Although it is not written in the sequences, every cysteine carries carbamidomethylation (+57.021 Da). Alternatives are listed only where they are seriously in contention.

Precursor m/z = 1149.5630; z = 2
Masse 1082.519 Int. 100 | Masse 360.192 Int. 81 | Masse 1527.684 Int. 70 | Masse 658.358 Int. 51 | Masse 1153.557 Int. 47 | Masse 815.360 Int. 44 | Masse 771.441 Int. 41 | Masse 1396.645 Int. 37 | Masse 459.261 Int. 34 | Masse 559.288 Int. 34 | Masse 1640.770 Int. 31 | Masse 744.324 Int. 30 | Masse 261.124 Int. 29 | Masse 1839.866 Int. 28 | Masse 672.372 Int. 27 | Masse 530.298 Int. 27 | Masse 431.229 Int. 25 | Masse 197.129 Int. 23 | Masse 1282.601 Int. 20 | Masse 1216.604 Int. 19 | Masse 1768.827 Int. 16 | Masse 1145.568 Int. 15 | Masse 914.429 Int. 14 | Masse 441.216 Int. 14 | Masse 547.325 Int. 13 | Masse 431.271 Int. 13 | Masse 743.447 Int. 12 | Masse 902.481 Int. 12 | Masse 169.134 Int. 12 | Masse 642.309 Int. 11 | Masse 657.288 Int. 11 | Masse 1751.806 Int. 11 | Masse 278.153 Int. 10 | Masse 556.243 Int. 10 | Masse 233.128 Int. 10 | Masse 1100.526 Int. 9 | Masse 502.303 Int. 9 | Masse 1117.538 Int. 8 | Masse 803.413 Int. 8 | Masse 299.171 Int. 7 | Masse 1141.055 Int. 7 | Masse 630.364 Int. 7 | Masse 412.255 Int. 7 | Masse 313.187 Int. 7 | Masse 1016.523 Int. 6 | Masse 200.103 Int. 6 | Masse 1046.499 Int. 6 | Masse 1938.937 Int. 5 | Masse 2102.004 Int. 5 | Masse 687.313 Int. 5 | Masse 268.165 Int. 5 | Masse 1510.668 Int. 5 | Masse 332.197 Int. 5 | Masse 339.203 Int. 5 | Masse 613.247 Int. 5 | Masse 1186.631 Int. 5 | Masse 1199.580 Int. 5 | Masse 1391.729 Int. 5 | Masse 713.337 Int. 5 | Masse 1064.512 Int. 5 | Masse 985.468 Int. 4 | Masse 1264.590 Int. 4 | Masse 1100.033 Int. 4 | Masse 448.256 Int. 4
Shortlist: {"VPYVAQIMNEAPAVASTDYMK": "99%"}
Mods: none; Chemical formula: C102H160N24O32S2; Calculated mass: 2297.1072 Da; Matched intensity: 93%; Bonds covered: 19 of 20; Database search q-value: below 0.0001; Taxon: Photorhabdus laumondii; Measured neutral mass: 2297.111 Da
Peak annotations:
169.13 → a2
197.13 → b2
200.10 → internal AQ
261.12 → y2-NH3
268.17 → internal PAV
278.15 → y2
299.17 → internal VAQ
313.19 → internal AQI
332.20 → a3
339.20 → internal APAV
360.19 → b3
412.26 → internal VAQI
431.23 → internal PYVA
431.27 → a4
441.22 → y3
459.26 → b4
502.30 → a5
530.30 → b5
556.24 → y4
559.29 → internal PYVAQ
630.36 → a6
657.29 → y5
658.36 → b6
672.37 → internal PYVAQI
743.45 → a7
744.32 → y6
771.44 → b7
815.36 → y7
902.48 → b8
914.43 → y8
985.47 → y9
1016.52 → b9
1064.51 → y10-H2O
1082.52 → y10
1100.03 → y20^2
1100.53 → y20^2+i
1141.06 → parent-NH3^2
1145.57 → b10
1153.56 → y11
1199.58 → b11-NH3
1216.60 → b11
1264.59 → y12-H2O
1282.60 → y12
1396.65 → y13
1510.67 → y14-NH3
1527.68 → y14
1640.77 → y15
1751.81 → y16-NH3
1768.83 → y16
1839.87 → y17
1938.94 → y18
2102.00 → y19

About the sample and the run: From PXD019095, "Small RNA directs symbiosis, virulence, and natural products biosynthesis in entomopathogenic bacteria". The sample was taken from Photorhabdus laumondii. The digest was prepared with trypsin. Acquired on Q Exactive.